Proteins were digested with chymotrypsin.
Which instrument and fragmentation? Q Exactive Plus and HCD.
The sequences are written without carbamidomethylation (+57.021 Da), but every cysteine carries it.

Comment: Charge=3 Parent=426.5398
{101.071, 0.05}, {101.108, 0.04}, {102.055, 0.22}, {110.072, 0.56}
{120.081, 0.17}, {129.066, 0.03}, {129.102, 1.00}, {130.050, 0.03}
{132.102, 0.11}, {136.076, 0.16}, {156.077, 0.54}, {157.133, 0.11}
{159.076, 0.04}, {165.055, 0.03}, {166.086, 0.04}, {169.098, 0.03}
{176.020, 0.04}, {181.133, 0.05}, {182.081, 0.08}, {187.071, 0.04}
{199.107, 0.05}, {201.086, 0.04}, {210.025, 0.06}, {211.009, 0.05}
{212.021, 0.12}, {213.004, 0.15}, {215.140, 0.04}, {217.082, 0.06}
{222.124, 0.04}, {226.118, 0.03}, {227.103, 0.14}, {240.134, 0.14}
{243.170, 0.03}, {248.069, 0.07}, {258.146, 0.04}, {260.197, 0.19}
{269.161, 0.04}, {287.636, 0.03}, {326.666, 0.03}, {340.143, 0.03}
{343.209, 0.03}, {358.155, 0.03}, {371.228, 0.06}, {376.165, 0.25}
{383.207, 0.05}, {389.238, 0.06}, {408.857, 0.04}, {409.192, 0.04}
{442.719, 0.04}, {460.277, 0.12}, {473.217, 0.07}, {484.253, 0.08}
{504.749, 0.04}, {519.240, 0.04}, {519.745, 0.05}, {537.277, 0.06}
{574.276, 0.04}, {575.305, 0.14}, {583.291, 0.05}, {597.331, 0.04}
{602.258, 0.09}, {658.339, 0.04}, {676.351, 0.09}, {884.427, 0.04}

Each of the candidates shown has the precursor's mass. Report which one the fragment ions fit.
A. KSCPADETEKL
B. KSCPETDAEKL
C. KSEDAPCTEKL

B

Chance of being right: 99%
Explained peaks: 101.108 is a1; 102.055 is Imm-E; 132.102 is y1; 199.107 is b2-NH3; 243.170 is y2-NH3; 260.197 is y2; 358.155 is b3-H2O; 371.228 is y3-H2O; 376.165 is b3; 389.238 is y3; 442.719 is y8-H2O++; 460.277 is y4; 473.217 is b4; 575.305 is y5; 602.258 is b5; 658.339 is y6-H2O; 676.351 is y6